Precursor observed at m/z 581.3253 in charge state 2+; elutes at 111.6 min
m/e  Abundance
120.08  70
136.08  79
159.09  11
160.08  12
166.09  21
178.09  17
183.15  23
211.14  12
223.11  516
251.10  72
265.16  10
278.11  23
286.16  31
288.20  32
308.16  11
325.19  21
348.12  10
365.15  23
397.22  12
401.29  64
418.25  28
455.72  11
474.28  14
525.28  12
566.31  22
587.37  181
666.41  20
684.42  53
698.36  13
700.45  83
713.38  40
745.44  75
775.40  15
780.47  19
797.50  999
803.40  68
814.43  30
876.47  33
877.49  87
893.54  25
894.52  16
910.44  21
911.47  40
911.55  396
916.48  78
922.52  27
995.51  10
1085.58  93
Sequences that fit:
- SYNPLWLRI 99%
Modifications: none
Molecular formula: C56H84N14O13
Error: +1.6 ppm
Matched intensity: 72%
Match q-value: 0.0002
Protein match: Abnormal spindle-like microcephaly-associated protein (ASPM, Q8IZT6)
Position in protein: 818-826
Organism: Homo sapiens
Observed mass: 1160.636 Da
Residues whose order the peaks leave open: S1-Y2, R8-I9
Ion assignments:
136.08 → imm Y
159.09 → imm W
183.15 → internal PL-CO
211.14 → internal PL
223.11 → a2
251.10 → b2
278.11 → internal YN
288.20 → y2
325.19 → internal NPL
348.12 → b3-NH3
365.15 → b3
397.22 → internal PLW
401.29 → y3
587.37 → y4
666.41 → internal PLWLR
700.45 → y5
797.50 → y6
894.52 → y7-NH3
911.55 → y7

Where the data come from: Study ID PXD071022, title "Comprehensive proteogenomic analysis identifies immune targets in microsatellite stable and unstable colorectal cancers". The sample was sourced from Homo sapiens. The sample: material: primary tumor tissue (large intestine); clinical group: colorectal adenocarcinoma; extract: HLA class I peptides (W6/32 immunoprecipitation). No digest: the peptides were measured without adding a protease. Which instrument? Orbitrap Ascend.